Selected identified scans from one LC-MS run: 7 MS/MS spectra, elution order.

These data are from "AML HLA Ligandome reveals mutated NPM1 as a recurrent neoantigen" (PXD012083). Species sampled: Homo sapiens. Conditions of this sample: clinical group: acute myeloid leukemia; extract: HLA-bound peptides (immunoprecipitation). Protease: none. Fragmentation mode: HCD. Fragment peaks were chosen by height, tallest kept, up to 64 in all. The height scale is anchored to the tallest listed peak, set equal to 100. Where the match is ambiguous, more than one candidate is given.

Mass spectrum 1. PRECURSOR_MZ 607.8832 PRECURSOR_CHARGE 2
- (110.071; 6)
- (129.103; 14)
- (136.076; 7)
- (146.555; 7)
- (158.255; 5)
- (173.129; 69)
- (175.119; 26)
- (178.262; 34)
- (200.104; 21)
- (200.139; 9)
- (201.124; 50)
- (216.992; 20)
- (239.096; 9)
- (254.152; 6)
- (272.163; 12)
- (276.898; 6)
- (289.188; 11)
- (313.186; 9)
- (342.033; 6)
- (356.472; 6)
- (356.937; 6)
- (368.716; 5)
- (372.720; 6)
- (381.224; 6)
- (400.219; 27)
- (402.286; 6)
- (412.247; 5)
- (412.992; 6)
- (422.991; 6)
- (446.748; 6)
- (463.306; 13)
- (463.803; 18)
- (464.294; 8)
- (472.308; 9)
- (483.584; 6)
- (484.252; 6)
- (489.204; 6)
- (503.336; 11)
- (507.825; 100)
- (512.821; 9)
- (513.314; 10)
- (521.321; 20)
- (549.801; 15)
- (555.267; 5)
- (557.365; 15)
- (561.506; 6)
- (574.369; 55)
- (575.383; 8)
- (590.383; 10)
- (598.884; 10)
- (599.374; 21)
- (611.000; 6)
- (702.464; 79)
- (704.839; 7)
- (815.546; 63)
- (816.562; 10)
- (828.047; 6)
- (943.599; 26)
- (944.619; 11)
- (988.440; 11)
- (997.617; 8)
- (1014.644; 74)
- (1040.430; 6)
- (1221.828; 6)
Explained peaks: 175.119 [y1 +R], 402.286 [y3 +VK], 503.336 [y4 +T], 574.369 [y5 +A], 702.464 [y6 +K], 815.546 [y7 +I], 943.599 [y8 +Q], 472.308 [y8²⁺], 1014.644 [y9 +A], 507.825 [y9²⁺], 557.365 [y10²⁺ +V], 201.124 [b2 +TV], 272.163 [b3 +A], 400.219 [b4 +Q], 463.306 [y8-H2O²⁺], 997.617 [y9-NH3], 254.152 [b3-H2O], 173.129 [a2], 598.884 [precursor-H2O²⁺], 599.374 [precursor-NH3²⁺], 200.104 [int. AQ], 200.139 [int. KA], 313.186 [int. AQI]
Potential peptides:
1) TVAQIKATVKR (very high)
Modifications: none
Organism: Homo sapiens

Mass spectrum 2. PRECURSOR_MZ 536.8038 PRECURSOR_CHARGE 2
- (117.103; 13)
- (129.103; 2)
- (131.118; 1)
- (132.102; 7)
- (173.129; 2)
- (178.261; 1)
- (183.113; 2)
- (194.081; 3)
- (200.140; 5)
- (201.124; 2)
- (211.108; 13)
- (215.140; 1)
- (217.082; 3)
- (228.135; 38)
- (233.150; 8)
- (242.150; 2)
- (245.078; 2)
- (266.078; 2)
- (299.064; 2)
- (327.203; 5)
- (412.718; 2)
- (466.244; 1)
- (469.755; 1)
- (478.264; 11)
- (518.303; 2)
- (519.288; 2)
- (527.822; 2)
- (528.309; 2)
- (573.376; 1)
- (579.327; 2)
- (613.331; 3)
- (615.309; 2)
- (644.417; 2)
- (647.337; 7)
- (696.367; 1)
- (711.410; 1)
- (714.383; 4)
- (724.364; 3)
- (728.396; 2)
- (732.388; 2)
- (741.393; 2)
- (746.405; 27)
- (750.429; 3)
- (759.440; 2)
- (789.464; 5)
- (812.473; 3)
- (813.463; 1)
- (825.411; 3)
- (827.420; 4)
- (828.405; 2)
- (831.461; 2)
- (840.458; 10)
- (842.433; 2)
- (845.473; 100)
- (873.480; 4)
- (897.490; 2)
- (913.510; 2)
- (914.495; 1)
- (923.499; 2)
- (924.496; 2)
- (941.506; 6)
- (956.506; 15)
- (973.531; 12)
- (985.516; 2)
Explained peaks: 132.102 [y1 +L], 233.150 [y2 +T], 647.337 [y5 +REE], 746.405 [y6 +V], 845.473 [y7 +V], 973.531 [y8 +Q], 228.135 [b2 +VQ], 327.203 [b3 +V], 711.410 [b6 +VRE], 840.458 [b7 +E], 941.506 [b8 +T], 215.140 [y2-H2O], 728.396 [y6-H2O], 956.506 [y8-NH3], 478.264 [y8-H2O²⁺], 211.108 [b2-NH3], 923.499 [b8-H2O], 200.140 [a2], 913.510 [a8], 924.496 [b8-H2O isotope]
Potential peptides:
1) VQVVREETL (very high)
Modifications: none
Organism: Homo sapiens

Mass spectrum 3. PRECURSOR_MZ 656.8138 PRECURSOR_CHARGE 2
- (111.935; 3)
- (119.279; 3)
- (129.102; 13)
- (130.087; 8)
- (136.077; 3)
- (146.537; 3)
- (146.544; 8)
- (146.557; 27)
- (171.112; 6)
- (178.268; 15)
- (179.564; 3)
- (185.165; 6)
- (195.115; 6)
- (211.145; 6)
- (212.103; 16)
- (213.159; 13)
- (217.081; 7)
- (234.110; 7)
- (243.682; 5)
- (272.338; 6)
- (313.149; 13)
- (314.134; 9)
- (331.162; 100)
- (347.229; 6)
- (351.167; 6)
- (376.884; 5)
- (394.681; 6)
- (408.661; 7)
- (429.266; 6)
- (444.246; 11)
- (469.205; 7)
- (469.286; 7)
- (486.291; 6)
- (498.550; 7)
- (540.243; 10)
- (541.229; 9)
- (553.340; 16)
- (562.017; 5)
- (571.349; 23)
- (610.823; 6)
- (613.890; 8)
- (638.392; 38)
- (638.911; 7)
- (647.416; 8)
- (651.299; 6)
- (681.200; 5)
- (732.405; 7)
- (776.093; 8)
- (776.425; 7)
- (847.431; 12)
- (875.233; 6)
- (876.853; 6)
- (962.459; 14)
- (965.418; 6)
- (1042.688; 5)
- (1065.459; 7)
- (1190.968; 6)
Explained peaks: 351.167 [y3 +CTK], 217.081 [b2 +DT], 732.405 [b6], 847.431 [b7 +D], 962.459 [b8 +D], 1065.459 [b9 +C], 129.102 [y1-H2O], 130.087 [y1-NH3]
Potential peptides:
1) DTIRFVDDCTK (high)
Modifications: none
Organism: Homo sapiens

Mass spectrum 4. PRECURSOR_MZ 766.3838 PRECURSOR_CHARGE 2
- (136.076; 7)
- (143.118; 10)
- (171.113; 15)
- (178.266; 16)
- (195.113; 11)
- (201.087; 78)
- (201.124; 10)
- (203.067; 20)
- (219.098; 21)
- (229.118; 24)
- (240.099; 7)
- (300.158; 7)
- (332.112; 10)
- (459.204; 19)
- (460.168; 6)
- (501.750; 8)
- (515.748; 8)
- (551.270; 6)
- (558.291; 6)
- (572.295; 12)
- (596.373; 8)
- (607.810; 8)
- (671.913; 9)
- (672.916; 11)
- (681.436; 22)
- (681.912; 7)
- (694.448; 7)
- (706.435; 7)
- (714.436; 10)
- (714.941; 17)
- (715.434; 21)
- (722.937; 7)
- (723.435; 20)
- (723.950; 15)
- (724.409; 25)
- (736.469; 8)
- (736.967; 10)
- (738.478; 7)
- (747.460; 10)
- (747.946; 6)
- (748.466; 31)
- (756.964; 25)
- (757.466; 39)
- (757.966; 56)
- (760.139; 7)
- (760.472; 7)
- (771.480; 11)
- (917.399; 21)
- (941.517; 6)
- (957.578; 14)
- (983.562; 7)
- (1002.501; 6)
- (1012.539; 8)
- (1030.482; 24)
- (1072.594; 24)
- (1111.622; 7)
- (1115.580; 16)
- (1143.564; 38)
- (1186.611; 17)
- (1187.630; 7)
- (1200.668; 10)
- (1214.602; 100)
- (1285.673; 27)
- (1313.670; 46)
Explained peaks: 219.098 [y2 +EA], 771.480 [y7], 957.578 [y9 +SV], 1072.594 [y10 +D], 1200.668 [y11 +Q], 203.067 [b2 +SD], 332.112 [b3 +E], 460.168 [b4 +Q], 917.399 [b8], 459.204 [b8²⁺], 1030.482 [b9 +L], 515.748 [b9²⁺], 1143.564 [b10 +L], 572.295 [b10²⁺], 1214.602 [b11 +A], 607.810 [b11²⁺], 1313.670 [b12 +V], 201.087 [y2-H2O], 300.158 [y3-H2O], 1115.580 [a10], 1186.611 [a11], 1285.673 [a12], 143.118 [int. AV-CO], 171.113 [int. AV], 201.124 [int. VE-CO], 229.118 [int. VE]
Potential peptides:
1) SDEQDSVRLLAVEA (very high)
Modifications: none

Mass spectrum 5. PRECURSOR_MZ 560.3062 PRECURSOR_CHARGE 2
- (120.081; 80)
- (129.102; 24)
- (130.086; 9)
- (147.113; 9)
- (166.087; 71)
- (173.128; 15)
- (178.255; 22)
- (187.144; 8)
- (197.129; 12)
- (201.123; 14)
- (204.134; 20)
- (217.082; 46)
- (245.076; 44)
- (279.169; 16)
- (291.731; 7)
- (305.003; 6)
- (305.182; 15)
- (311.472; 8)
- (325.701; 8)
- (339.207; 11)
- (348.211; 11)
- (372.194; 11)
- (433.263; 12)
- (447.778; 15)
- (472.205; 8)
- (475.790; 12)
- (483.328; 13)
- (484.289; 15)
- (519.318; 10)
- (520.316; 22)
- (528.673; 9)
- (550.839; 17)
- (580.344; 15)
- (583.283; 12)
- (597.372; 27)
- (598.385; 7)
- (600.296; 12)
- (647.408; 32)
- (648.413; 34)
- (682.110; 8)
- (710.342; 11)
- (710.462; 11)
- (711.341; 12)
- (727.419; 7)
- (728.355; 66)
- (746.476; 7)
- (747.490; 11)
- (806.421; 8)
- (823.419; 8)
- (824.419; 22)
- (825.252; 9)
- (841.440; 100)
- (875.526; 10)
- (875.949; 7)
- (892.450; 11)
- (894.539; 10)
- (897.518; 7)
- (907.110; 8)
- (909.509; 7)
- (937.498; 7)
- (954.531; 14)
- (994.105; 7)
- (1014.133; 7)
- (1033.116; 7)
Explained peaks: 166.087 [y1 +F], 279.169 [y2 +I], 520.316 [y4 +QL], 648.413 [y5 +K], 875.526 [y7 +IN], 245.076 [b2 +DE], 472.205 [b4 +IN], 600.296 [b5 +K], 728.355 [b6 +Q], 841.440 [b7 +L], 954.531 [b8 +I], 583.283 [b5-NH3], 710.342 [b6-H2O], 711.341 [b6-NH3], 823.419 [b7-H2O], 824.419 [b7-NH3], 937.498 [b8-NH3], 217.082 [a2], 483.328 [int. KQLI], 484.289 [int. INKQ], 120.081 [Imm-F]
Potential peptides:
1) DEINKQLIF (very high)
Modifications: none
Organism: Homo sapiens

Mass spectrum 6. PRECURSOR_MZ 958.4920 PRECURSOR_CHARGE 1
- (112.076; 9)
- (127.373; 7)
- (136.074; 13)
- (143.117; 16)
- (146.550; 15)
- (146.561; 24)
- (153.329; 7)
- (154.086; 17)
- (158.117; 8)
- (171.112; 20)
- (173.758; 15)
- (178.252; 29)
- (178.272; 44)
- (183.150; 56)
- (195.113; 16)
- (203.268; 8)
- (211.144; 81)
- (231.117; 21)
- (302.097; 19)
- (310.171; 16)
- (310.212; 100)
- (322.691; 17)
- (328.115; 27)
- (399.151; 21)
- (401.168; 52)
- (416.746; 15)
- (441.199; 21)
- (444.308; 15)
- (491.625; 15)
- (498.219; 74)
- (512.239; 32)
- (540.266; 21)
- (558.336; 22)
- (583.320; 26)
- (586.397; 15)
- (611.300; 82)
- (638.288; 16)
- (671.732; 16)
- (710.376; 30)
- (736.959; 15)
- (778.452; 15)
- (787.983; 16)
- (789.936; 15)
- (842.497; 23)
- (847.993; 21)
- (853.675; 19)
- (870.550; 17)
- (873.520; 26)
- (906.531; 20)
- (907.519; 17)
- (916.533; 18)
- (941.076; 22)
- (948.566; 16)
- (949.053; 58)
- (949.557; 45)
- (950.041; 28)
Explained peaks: 558.336 [y5], 171.112 [b2 +VA], 401.168 [b4 +DD], 498.219 [b5 +P], 611.300 [b6 +I], 710.376 [b7 +V], 231.117 [y2-H2O], 143.117 [a2], 302.097 [int. ADD], 310.212 [int. PIV], 328.115 [int. DDP], 399.151 [int. ADDP], 441.199 [int. DDPI]
Potential peptides:
1) VADDPIVMV (very high)
Modifications: none
Organism: Homo sapiens

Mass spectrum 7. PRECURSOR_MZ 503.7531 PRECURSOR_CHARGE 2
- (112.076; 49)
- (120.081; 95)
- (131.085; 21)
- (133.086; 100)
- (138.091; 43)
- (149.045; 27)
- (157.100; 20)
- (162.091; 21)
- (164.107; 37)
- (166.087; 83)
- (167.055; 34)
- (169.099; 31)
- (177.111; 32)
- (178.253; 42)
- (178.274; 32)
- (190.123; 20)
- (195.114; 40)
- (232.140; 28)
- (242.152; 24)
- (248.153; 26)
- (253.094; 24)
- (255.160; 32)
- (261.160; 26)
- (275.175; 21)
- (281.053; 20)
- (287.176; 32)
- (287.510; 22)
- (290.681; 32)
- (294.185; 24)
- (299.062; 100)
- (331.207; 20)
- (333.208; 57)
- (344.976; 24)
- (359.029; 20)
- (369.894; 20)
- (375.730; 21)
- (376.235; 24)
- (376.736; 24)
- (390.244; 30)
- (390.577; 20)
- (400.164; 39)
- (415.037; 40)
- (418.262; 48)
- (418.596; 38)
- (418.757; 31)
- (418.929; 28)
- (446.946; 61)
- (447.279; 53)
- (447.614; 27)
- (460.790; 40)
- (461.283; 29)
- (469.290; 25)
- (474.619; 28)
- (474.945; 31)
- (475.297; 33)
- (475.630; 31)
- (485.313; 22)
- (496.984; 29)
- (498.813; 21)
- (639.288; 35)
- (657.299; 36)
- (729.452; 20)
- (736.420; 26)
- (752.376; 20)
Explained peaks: 166.087 [y1 +F], 253.094 [b2 +DH], 400.164 [b3 +F], 657.299 [b6 +LGS], 639.288 [b6-H2O], 752.376 [b7-H2O], 120.081 [Imm-F]
Potential peptides:
1) DHFLGSLAF (very high)
Modifications: none
Organism: Homo sapiens